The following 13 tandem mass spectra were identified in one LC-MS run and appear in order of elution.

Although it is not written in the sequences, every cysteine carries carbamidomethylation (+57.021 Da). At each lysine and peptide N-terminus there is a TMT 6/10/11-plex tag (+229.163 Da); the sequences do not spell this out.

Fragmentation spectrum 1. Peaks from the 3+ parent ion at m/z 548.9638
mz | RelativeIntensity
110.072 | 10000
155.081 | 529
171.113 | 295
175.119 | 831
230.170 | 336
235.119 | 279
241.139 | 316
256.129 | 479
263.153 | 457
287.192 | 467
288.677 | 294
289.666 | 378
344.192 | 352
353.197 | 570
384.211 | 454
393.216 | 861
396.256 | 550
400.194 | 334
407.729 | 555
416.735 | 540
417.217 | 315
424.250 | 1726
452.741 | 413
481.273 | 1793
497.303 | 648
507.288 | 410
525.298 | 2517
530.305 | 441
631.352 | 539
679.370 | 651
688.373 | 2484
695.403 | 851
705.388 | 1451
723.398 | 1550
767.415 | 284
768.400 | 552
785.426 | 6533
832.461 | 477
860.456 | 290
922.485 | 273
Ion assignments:
m/z 110.072: imm(H)
m/z 155.081: int PG
m/z 175.119: y1
m/z 230.170: cleaved tag
m/z 235.119: int HP
m/z 256.129: int PGT
m/z 263.153: b3^2+
m/z 287.192: b1
m/z 353.197: b5-H2O^2+
m/z 384.211: y7-H2O^2+
m/z 393.216: y7^2+
m/z 396.256: a2
m/z 400.194: y3-NH3
m/z 417.217: y3
m/z 424.250: b2
m/z 452.741: y8-H2O^2+
m/z 497.303: a3
m/z 507.288: b3-H2O
m/z 525.298: b3
m/z 530.305: y4
m/z 631.352: y5
m/z 688.373: y6
m/z 695.403: a5
m/z 705.388: b5-H2O
m/z 723.398: b5
m/z 767.415: y7-H2O
m/z 768.400: y7-NH3
m/z 785.426: y7
m/z 832.461: a6
m/z 860.456: b6
m/z 922.485: y8
Ranked matches:
* GHTPTHPGTLNQR, confident, 99%
From protein: Basement membrane-specific heparan sulfate proteoglycan core protein (Hspg2, Q05793); Measured neutral mass: 1643.870 Da

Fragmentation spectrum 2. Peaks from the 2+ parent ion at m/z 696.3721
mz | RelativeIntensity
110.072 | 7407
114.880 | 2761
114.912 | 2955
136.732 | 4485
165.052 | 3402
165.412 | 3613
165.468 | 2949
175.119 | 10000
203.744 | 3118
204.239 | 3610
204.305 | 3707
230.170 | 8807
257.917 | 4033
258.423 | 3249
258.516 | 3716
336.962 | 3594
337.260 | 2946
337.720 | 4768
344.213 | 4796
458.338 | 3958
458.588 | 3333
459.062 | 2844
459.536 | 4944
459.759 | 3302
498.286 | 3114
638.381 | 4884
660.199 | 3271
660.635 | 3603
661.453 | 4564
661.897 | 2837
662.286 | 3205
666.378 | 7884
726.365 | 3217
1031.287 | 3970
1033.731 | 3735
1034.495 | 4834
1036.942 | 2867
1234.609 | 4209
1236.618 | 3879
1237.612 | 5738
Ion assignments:
m/z 110.072: imm(H)
m/z 175.119: y1
m/z 230.170: cleaved tag
m/z 344.213: b2
m/z 498.286: b4
m/z 638.381: a6
m/z 666.378: b6
m/z 726.365: y6
Ranked matches:
* GGPGPAPGPYHR, fairly confident, 90%
From protein: Serine/threonine-protein phosphatase 1 regulatory subunit 10 (Ppp1r10, Q80W00); Measured neutral mass: 1390.730 Da

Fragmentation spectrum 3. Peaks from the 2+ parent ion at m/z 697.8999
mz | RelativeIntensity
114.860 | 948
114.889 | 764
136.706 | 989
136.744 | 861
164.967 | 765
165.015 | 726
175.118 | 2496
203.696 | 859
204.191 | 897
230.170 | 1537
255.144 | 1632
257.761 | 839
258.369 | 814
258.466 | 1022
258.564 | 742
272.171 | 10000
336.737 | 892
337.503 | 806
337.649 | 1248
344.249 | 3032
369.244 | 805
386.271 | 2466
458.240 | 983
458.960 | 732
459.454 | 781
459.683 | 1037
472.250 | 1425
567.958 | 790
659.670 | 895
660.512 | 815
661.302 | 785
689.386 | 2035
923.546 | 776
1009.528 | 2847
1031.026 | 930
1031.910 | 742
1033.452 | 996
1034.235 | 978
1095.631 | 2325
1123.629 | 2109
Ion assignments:
m/z 175.118: y1
m/z 230.170: cleaved tag
m/z 255.144: y2-NH3
m/z 272.171: y2
m/z 386.271: b1
m/z 472.250: y4
m/z 689.386: precursor-NH3^2+
m/z 923.546: b6
m/z 1009.528: y9
m/z 1095.631: a8
m/z 1123.629: b8
Ranked matches:
* RPLTPEAEPR, fairly confident, 90%
From protein: Steryl-sulfatase (Sts, P50427); Measured neutral mass: 1393.785 Da

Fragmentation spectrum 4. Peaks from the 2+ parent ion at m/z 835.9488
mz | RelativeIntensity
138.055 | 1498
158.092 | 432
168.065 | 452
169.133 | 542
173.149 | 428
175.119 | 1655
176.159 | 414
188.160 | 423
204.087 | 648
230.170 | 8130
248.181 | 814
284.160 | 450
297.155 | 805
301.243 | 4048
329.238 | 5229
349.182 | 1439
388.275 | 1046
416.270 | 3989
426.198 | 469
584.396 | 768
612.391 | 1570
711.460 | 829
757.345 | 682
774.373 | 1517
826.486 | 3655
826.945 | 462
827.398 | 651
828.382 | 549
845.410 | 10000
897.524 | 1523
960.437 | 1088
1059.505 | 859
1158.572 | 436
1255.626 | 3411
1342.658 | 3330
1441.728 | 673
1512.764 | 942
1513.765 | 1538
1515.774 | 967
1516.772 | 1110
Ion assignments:
m/z 158.092: y1-NH3
m/z 175.119: y1
m/z 230.170: cleaved tag
m/z 284.160: int SPV
m/z 297.155: int PAQ
m/z 301.243: a1
m/z 329.238: b1
m/z 349.182: y3
m/z 388.275: a2
m/z 416.270: b2
m/z 426.198: int PAQE
m/z 584.396: a4
m/z 612.391: b4
m/z 711.460: b5
m/z 757.345: y7-NH3
m/z 774.373: y7
m/z 826.486: b6
m/z 826.945: precursor-H2O^2+
m/z 827.398: y8-H2O
m/z 828.382: y8-NH3
m/z 845.410: y8
m/z 897.524: b7
m/z 960.437: y9
m/z 1059.505: y10
m/z 1158.572: y11
m/z 1255.626: y12
m/z 1342.658: y13
Ranked matches:
* VSPVVDAPAQESSR, confident, 99%
From protein: MICAL-like protein 2 (Micall2, Q3TN34); Measured neutral mass: 1669.883 Da

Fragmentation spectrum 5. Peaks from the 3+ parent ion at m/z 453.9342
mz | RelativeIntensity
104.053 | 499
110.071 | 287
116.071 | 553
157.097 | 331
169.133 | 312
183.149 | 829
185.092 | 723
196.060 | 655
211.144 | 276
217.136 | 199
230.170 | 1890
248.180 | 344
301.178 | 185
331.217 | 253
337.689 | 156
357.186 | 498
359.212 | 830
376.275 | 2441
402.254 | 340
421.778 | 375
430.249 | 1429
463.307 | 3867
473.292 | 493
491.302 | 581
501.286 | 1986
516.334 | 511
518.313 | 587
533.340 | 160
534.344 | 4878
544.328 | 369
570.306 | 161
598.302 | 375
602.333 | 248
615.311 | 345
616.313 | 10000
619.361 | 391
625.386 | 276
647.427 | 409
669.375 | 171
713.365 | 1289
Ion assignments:
m/z 183.149: int PL-CO
m/z 211.144: int PL
m/z 230.170: cleaved tag
m/z 331.217: a1
m/z 359.212: b1
m/z 376.275: y1
m/z 402.254: a2
m/z 430.249: b2
m/z 463.307: y2
m/z 473.292: a3
m/z 501.286: b3
m/z 516.334: y3-H2O
m/z 534.344: y3
m/z 598.302: b4-H2O
m/z 616.313: b4
m/z 647.427: y4
m/z 713.365: b5
Ranked matches:
* EAADPLASK, confident, 99%
From protein: Coatomer subunit beta (Copb1, Q9JIF7); Measured neutral mass: 1358.781 Da

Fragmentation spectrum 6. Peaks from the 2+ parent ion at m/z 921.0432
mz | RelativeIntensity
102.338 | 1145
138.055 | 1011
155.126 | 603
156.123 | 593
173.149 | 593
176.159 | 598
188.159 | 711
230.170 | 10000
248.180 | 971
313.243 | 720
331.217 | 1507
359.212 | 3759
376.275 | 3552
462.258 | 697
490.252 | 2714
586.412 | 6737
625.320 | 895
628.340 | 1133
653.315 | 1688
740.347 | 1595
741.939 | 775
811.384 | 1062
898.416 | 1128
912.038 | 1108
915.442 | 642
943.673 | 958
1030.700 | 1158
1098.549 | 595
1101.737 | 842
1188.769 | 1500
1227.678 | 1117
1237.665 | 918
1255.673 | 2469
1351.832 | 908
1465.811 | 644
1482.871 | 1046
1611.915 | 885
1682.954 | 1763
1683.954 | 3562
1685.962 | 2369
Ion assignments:
m/z 230.170: cleaved tag
m/z 331.217: a1
m/z 359.212: b1
m/z 376.275: y1
m/z 462.258: a2
m/z 490.252: b2
m/z 586.412: y3
m/z 625.320: a3
m/z 628.340: b7^2+
m/z 653.315: b3
m/z 740.347: b4
m/z 741.939: y9^2+
m/z 811.384: b5
m/z 898.416: b6
m/z 912.038: precursor-H2O^2+
m/z 943.673: y4
m/z 1030.700: y5
m/z 1101.737: y6
m/z 1188.769: y7
m/z 1227.678: a7
m/z 1237.665: b7-H2O
m/z 1255.673: b7
m/z 1351.832: y8
m/z 1465.811: b9
m/z 1482.871: y9
Ranked matches:
* EMYSASKPLK, confident, 99%
Measured neutral mass: 1840.072 Da

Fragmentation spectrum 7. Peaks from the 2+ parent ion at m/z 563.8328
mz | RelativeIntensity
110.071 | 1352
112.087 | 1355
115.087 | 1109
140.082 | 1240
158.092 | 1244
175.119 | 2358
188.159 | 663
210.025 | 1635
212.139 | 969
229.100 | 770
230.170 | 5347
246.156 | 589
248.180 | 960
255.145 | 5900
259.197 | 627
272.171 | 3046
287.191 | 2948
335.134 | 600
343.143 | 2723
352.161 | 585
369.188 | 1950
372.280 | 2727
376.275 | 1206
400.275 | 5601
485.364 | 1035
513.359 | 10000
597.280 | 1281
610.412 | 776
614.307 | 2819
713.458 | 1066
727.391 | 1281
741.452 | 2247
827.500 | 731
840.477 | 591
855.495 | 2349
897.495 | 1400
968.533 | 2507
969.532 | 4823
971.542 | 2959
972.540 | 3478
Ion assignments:
m/z 112.087: imm(R-NH3)
m/z 158.092: y1-NH3
m/z 175.119: y1
m/z 229.100: int PM
m/z 230.170: cleaved tag
m/z 255.145: y2-NH3
m/z 259.197: a1
m/z 272.171: y2
m/z 287.191: b1
m/z 343.143: int PMN
m/z 369.188: y3-NH3
m/z 372.280: a2
m/z 400.275: b2
m/z 485.364: a3
m/z 513.359: b3
m/z 597.280: y5-NH3
m/z 610.412: b4
m/z 614.307: y5
m/z 713.458: a5
m/z 727.391: y6
m/z 741.452: b5
m/z 827.500: a6
m/z 840.477: y7
m/z 855.495: b6
Ranked matches:
* GILPMNPR, confident, 99%
From protein: CCR4-NOT transcription complex subunit 2 (Cnot2, Q8C5L3); Measured neutral mass: 1125.651 Da

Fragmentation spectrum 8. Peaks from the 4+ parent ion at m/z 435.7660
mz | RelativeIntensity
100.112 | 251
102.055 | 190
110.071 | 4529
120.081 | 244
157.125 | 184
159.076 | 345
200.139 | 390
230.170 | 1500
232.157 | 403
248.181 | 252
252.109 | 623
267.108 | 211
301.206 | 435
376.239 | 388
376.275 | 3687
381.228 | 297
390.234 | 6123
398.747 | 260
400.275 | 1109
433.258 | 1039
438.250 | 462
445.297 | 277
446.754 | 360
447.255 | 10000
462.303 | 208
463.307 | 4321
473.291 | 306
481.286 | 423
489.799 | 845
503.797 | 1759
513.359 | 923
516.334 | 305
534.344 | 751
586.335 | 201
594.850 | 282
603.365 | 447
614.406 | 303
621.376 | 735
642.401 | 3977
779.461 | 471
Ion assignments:
m/z 102.055: imm(E)
m/z 110.071: imm(H)
m/z 159.076: int SA
m/z 230.170: cleaved tag
m/z 232.157: y2^2+
m/z 252.109: int HN
m/z 267.108: int EH
m/z 301.206: b1
m/z 376.275: y1
m/z 381.228: b5-H2O^2+
m/z 390.234: b5^2+
m/z 400.275: b2
m/z 438.250: b6-H2O^2+
m/z 445.297: y2-H2O
m/z 447.255: b6^2+
m/z 463.307: y2
m/z 503.797: b7^2+
m/z 513.359: b3
m/z 516.334: y3-H2O
m/z 534.344: y3
m/z 594.850: b9-H2O^2+
m/z 603.365: y4-H2O
m/z 614.406: a4
m/z 621.376: y4
m/z 642.401: b4
m/z 779.461: b5
Ranked matches:
* AVIEHNLLSASK, confident, 99%
From protein: COP9 signalosome complex subunit 4 (Cops4, O88544); Measured neutral mass: 1739.035 Da

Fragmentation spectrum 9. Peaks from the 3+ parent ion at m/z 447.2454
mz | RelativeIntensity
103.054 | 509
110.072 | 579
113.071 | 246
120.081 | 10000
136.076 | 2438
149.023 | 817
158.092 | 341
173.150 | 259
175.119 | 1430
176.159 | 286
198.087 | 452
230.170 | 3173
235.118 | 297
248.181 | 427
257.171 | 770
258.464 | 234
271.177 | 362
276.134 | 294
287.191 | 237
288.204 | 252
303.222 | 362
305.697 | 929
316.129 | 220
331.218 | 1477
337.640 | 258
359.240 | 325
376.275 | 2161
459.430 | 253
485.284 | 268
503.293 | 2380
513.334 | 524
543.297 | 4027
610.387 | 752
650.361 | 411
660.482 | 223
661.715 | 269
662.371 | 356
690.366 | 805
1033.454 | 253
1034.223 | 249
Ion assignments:
m/z 120.081: imm(F)
m/z 158.092: y1-NH3
m/z 175.119: y1
m/z 230.170: cleaved tag
m/z 271.177: y2-NH3
m/z 288.204: y2
m/z 303.222: a1
m/z 331.218: b1
m/z 359.240: y3
m/z 485.284: y5-H2O
m/z 503.293: y5
m/z 543.297: b3
m/z 650.361: y6
m/z 662.371: a4
m/z 690.366: b4
Ranked matches:
* TPDFFGSALR, confident, 99%
From protein: Integrin alpha-5 (Itga5, P11688); Measured neutral mass: 1338.714 Da

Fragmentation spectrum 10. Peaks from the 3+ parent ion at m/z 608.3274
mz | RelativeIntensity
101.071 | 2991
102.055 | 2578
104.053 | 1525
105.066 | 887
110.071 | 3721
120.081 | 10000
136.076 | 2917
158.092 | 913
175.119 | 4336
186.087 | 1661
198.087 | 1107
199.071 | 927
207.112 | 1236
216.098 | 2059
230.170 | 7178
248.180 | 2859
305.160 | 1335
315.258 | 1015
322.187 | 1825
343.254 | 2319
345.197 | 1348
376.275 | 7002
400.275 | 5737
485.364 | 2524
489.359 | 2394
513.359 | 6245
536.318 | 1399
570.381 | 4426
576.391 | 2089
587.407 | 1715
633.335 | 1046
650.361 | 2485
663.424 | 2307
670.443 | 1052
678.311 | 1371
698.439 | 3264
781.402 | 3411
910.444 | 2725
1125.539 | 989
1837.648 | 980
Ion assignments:
m/z 101.071: imm(Q)
m/z 102.055: imm(E)
m/z 104.053: imm(M)
m/z 120.081: imm(F)
m/z 158.092: y1-NH3
m/z 175.119: y1
m/z 186.087: int GQ
m/z 198.087: int QS-H2O
m/z 216.098: int QS
m/z 230.170: cleaved tag
m/z 305.160: y2-NH3
m/z 315.258: a1
m/z 322.187: y2
m/z 343.254: b1
m/z 400.275: b2
m/z 485.364: a3
m/z 513.359: b3
m/z 536.318: y4
m/z 570.381: b4
m/z 633.335: y5-NH3
m/z 650.361: y5
m/z 670.443: a5
m/z 698.439: b5
m/z 781.402: y6
m/z 910.444: y7
m/z 1125.539: y9
Ranked matches:
* LGIGQSQEMNTLFR, confident, 99%
Measured neutral mass: 1821.960 Da

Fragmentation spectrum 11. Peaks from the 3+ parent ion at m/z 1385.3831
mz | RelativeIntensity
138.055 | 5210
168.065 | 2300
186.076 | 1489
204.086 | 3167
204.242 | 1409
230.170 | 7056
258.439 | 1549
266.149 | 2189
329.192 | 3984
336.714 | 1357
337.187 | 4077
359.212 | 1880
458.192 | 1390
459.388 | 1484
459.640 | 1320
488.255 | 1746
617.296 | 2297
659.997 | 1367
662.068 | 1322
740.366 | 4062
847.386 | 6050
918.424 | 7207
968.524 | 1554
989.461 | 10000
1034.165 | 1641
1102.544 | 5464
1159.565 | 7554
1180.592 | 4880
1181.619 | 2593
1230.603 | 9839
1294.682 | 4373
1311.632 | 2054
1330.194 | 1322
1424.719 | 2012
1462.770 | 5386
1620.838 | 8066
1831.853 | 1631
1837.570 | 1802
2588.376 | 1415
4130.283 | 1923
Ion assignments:
m/z 230.170: cleaved tag
m/z 266.149: int APP
m/z 329.192: y3
m/z 337.187: int APPA
m/z 359.212: b1
m/z 488.255: b2
m/z 617.296: b3
m/z 740.366: y8
m/z 847.386: b5
m/z 918.424: b6
m/z 989.461: b7
m/z 1102.544: b8
m/z 1159.565: b9
m/z 1180.592: y12
m/z 1230.603: b10
m/z 1294.682: y23^2+
m/z 1311.632: y13
m/z 1330.194: y24^2+
m/z 1424.719: b12
m/z 1462.770: y27^2+
m/z 1620.838: y16
m/z 2588.376: y23
Ranked matches:
* EEETEAAIGAPPAAPEGPETKPVLMPLTEGPGAEGPR, confident, 99%
From protein: Transcription intermediary factor 1-beta (Trim28, Q62318); Measured neutral mass: 4153.127 Da

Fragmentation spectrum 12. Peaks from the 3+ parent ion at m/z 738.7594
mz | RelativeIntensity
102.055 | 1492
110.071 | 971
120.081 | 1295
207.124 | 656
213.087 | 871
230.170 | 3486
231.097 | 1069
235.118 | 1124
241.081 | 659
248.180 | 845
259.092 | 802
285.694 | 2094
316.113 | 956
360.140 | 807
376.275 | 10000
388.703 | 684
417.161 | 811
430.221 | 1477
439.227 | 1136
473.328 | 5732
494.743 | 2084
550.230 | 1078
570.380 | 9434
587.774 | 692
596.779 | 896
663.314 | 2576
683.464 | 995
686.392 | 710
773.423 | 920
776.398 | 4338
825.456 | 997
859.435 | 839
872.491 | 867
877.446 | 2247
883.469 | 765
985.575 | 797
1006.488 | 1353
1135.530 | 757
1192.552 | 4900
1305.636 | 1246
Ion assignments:
m/z 102.055: imm(E)
m/z 213.087: int TE-H2O
m/z 230.170: cleaved tag
m/z 231.097: int TE
m/z 241.081: int EE-H2O
m/z 259.092: int EE
m/z 285.694: y3^2+
m/z 316.113: int EEG
m/z 360.140: int TEE
m/z 376.275: y1
m/z 417.161: int TEEG
m/z 473.328: y2
m/z 550.230: b2
m/z 570.380: y3
m/z 663.314: b3
m/z 683.464: y4
m/z 776.398: b4
m/z 859.435: b5-H2O
m/z 877.446: b5
m/z 1006.488: b6
m/z 1135.530: b7
m/z 1192.552: b8
m/z 1305.636: b9
Ranked matches:
* CCILTEEGLLLIPPK, confident, 99%
From protein: Pleckstrin homology-like domain family A member 1 (Phlda1, Q62392); Measured neutral mass: 2213.256 Da

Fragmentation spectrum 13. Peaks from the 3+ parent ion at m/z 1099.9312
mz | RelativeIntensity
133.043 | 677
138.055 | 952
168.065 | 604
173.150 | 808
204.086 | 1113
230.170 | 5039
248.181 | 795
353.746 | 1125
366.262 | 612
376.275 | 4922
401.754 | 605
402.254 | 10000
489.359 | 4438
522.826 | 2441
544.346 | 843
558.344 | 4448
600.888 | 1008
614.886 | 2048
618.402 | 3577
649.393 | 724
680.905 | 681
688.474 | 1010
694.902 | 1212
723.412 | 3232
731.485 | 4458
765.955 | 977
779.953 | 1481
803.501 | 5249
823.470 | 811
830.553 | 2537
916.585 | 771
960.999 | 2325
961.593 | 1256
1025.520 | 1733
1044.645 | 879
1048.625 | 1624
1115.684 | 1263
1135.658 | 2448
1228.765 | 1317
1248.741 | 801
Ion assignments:
m/z 133.043: imm(C(cam))
m/z 230.170: cleaved tag
m/z 376.275: y1
m/z 402.254: b3^2+
m/z 489.359: y2
m/z 522.826: b5^2+
m/z 558.344: b6^2+
m/z 614.886: b7^2+
m/z 618.402: y3
m/z 688.474: b2
m/z 694.902: b8^2+
m/z 723.412: b9^2+
m/z 731.485: y4
m/z 779.953: b10^2+
m/z 803.501: b3
m/z 823.470: b11^2+
m/z 830.553: y5
m/z 916.585: b4
m/z 960.999: b13^2+
m/z 961.593: y6
m/z 1025.520: b14^2+
m/z 1044.645: b5
m/z 1048.625: y7
m/z 1115.684: b6
m/z 1135.658: y8
m/z 1228.765: b7
m/z 1248.741: y9
Ranked matches:
* TKDLQAICGLSCDELSSMVLELK, confident, 99%
From protein: Thrombospondin-1 (Thbs1, P35441); Measured neutral mass: 3296.772 Da

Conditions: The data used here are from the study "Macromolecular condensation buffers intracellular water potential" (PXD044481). The sample comes from Mus musculus. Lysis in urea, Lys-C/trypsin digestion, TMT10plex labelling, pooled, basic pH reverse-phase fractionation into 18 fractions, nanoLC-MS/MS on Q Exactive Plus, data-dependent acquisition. The sample: material: primary lung fibroblasts; tmt channels: control, hypoosmotic, hyperosmotic, low temperature, high temperature (duplicates) mixed in one run. The digestion used trypsin. Fragmentation type: HCD.